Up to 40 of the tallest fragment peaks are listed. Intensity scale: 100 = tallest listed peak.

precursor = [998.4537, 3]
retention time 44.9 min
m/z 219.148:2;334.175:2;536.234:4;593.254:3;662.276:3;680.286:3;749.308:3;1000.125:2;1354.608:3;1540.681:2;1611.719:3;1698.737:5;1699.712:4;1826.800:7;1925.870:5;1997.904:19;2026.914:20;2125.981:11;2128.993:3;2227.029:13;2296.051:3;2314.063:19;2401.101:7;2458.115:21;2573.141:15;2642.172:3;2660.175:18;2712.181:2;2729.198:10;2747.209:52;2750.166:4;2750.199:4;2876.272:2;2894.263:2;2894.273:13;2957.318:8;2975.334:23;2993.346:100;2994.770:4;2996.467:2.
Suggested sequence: VFSSDGSSTVTVQSAADTHHFDVNQDNK (confidence 0.90); or VFSSDGSSTVTVQSAGDTHHFDLNQDNK (confidence 0.05)
Different peptides fit this precursor.
Modifications: none; Molecular formula: C125H189N37O49; Mass error: -1.4 ppm; Bond coverage: 16 of 27; Precursor neutral mass: 2992.339 Da
Peak assignments (top candidate):
y11: 1354.608
y13: 1540.681
y14: 1611.719
y15: 1698.737
y16: 1826.800
y17: 1925.870
y18: 2026.914
y19: 2125.981
y20: 2227.029
y21: 2314.063
y22: 2401.101
y23: 2458.115
y24: 2573.141
y25: 2660.175
y26: 2747.209
y27: 2894.273
b3: 334.175
b5: 536.234
b6: 593.254
b7: 680.286
y21-H2O: 2296.051
y25-H2O: 2642.172
y26-H2O: 2729.198
y27-H2O: 2876.272
b7-H2O: 662.276
b8-H2O: 749.308
a2: 219.148
precursor: 2993.346

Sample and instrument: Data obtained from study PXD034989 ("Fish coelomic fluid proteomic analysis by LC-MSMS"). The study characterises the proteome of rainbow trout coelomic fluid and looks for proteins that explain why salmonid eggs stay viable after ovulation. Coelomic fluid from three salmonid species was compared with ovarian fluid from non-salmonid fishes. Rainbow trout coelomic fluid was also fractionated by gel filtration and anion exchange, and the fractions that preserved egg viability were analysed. The peptides result from digestion with trypsin. Spectra were acquired on timsTOF Pro.